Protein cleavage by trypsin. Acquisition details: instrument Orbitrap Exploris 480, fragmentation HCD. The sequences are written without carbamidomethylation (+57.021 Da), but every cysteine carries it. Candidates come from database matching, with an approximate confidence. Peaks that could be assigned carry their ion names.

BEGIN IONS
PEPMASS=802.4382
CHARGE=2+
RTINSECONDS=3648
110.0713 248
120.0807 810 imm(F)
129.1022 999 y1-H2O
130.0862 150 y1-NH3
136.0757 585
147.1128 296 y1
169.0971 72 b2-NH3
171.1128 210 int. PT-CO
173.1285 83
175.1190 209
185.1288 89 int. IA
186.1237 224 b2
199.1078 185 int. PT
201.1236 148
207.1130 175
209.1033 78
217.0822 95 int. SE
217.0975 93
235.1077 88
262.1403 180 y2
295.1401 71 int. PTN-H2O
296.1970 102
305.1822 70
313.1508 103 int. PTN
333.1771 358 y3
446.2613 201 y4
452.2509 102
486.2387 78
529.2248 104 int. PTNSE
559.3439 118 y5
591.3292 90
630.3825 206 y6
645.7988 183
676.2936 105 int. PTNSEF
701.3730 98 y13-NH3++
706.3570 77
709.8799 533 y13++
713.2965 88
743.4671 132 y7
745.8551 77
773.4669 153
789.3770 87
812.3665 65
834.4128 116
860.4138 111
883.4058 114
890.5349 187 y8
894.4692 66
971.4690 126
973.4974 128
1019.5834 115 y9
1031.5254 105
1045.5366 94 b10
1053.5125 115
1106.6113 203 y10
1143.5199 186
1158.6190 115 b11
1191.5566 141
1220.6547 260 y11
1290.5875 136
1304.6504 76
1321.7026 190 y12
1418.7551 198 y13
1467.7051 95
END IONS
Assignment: GKPTNSEFIALIADK (confident)
PTMs: none
Elemental formula: C72H118N18O23
Calculated monoisotopic mass: 1602.8617 Da
Error: +0.1 ppm
Bond coverage: 13 of 14
Stretches of unproven order: G1-K2